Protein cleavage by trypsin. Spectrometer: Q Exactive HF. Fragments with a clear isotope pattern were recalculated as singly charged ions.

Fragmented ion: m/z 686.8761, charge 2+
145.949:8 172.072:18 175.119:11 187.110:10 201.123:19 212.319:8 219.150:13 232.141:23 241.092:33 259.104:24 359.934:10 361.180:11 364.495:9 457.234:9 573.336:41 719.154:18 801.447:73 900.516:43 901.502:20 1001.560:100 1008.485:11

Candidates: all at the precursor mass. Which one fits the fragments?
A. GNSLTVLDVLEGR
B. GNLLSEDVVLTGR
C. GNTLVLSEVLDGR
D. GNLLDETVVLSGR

Result: A, GNSLTVLDVLEGR. In terms of matched b and y ions, the counts are 9 for A, 3 for B, 3 for C and 3 for D.

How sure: 99%
Annotated peaks: b2 (172.072); y1 (175.119); int(SL) (201.123); y2 (232.141); b3-H2O (241.092); b3 (259.104); y3 (361.180); y5 (573.336); y7 (801.447); y8 (900.516); y9 (1001.560)